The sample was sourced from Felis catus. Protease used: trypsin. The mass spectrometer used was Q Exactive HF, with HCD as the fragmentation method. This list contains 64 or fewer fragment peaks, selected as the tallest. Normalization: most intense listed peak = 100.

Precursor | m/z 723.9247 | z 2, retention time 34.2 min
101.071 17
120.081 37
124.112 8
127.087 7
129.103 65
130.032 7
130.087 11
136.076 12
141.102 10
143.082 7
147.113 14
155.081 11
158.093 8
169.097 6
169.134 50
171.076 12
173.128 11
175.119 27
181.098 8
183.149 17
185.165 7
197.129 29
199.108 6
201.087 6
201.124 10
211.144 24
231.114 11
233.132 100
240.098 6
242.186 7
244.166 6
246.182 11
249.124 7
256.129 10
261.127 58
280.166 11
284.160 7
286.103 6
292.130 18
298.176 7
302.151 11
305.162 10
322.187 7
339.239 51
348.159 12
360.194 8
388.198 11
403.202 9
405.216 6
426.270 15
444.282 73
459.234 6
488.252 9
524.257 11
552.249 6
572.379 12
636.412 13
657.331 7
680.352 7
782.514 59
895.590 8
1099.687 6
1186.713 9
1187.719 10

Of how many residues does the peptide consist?
13 residues long.

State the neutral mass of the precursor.
From (m/z − 1.00728) × 2 we get 1445.835 Da.

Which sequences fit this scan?
M[Oxidation]LSGFIPLKPTVK (0.99)

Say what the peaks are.
y1 = 147.11 | y2 = 246.18 | y4 = 444.28 | y5 = 572.38 | y7 = 782.51 | y8 = 895.59 | y10 = 1099.69 | y11 = 1186.71 | b2 = 261.13 | b3 = 348.16 | b5 = 552.25 | y1-H2O = 129.10 | y1-NH3 = 130.09 | y4-H2O = 426.27 | b2-CH4SO = 197.13 | b3-CH4SO = 284.16 | b5-CH4SO = 488.25 | a2 = 233.13 | a5 = 524.26 | int LS-CO = 173.13 | int PT-H2O = 181.10 | int IP-CO = 183.15 | int PT = 199.11 | int LS = 201.12 | int IP = 211.14 | int LK = 242.19 | int PTV-H2O = 280.17 | int SGF = 292.13 | int PTV = 298.18 | int PLK = 339.24 | int LSGF = 405.22 | int PLKPTV = 636.41 | imm F = 120.08 | y11 isotope = 1187.72

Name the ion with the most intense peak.
The ion a2 accounts for m/z 233.132: the first 2 residues (ML), charge 1+, minus CO.

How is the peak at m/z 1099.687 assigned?
For m/z 1099.687, the assignment is y10: the last 10 residues (GFIPLKPTVK), charge 1+.

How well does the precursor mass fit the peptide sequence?
The m/z calculates to 723.9231, so the error is +2.2 ppm.